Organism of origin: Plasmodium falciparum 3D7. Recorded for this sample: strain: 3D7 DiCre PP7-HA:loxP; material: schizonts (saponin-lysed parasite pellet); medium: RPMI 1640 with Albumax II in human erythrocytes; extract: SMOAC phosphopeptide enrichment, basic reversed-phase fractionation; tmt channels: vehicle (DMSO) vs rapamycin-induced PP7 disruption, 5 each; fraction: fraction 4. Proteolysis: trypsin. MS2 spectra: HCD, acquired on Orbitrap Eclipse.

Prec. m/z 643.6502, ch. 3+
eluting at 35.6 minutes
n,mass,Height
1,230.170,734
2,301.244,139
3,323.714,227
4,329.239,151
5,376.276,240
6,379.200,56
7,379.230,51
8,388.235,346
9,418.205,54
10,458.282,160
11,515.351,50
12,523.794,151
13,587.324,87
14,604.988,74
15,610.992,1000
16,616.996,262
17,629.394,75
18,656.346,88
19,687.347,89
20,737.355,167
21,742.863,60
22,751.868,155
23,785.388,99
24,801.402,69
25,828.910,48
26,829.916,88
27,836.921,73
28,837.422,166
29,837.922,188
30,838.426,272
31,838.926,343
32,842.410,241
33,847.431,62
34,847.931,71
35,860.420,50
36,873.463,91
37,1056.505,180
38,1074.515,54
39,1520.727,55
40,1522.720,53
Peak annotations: 376.276: y1 +K(+229.16), 323.714: y3(2+) +NR, 388.235: y4(2+) +E, 523.794: y7(2+) +GVD, 329.239: b1 +(+229.16)-V, 458.282: b2 +E, 587.324: b3 +E, 515.351: y2-NH3, 629.394: y3-NH3, 379.230: y4-H2O(2+), 873.463: y5-NH3, 687.347: y10-H3PO4(2+), 751.868: y11-H3PO4(2+), 656.346: b4-H3PO4, 785.388: b5-H3PO4, 842.410: b6-H3PO4, 1056.505: b8-H3PO4, 301.244: a1, 610.992: p-H3PO4(3+), 230.170: whole tag
Candidate sequences:
1. (+229.16)-VEES(+79.97)EGVDENRK(+229.16) (confident)
PTMs: a TMT 6/10/11-plex tag on the N-terminus, phosphorylation on S4 and a TMT 6/10/11-plex tag on K12 | Chemical formula: C71[13C]8H132N19[15N]2O32P | Mass error: -0.3 ppm | Explained intensity: 66% | Backbone bonds with an ion: 7 of 11 | Protein's organism: Plasmodium falciparum | Stretches of unproven order: S4-E5, G6-D8, N10-R11